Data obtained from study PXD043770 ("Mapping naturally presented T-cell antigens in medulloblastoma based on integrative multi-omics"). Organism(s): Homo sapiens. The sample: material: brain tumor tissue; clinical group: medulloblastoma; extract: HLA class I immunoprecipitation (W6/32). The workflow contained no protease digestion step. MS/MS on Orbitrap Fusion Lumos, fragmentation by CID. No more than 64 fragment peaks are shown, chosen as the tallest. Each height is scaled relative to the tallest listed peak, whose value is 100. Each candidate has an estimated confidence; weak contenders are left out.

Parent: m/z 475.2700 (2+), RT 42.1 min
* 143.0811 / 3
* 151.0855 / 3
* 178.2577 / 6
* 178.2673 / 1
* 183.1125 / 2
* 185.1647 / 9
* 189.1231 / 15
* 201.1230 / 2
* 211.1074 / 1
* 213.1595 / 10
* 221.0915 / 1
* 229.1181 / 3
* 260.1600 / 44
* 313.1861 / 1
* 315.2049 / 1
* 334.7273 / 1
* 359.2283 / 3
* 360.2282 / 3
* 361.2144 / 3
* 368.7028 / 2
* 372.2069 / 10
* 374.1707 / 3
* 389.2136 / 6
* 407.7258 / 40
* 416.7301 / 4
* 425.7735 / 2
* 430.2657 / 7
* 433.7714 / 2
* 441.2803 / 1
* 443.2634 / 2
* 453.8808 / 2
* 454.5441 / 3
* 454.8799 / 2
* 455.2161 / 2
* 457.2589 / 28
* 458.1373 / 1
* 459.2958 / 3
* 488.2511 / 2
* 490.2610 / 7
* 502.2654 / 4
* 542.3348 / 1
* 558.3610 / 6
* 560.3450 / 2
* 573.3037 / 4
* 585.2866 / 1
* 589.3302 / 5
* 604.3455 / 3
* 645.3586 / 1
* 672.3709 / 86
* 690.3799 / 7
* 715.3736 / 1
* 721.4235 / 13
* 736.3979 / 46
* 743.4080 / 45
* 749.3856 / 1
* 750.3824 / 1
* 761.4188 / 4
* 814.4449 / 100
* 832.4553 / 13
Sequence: EVYKAVAAV
Reliability: confident
Alternatives: none
Modified residues: none; Formula: C44H72N10O13; Precursor mass error: -2.7 ppm; Cleavages seen: 7 of 8; Source protein: GPI-anchor transamidase component PIGS (PIGS, Q96S52); Residues: 464-472; Neutral mass: 948.525 Da
Explained peaks: 143.0811 (int(AA)), 189.1231 (y2), 201.1230 (a2), 211.1074 (b2-H2O), 229.1181 (b2), 260.1600 (y3), 313.1861 (int(AVAA)), 359.2283 (y4), 361.2144 (y7++), 372.2069 (b7-H2O++), 374.1707 (b3-H2O), 407.7258 (b8-H2O++), 416.7301 (b8++), 430.2657 (y5), 502.2654 (b4-H2O), 558.3610 (y6), 573.3037 (b5-H2O), 672.3709 (b6-H2O), 690.3799 (b6), 721.4235 (y7), 743.4080 (b7-H2O), 761.4188 (b7), 814.4449 (b8-H2O), 832.4553 (b8)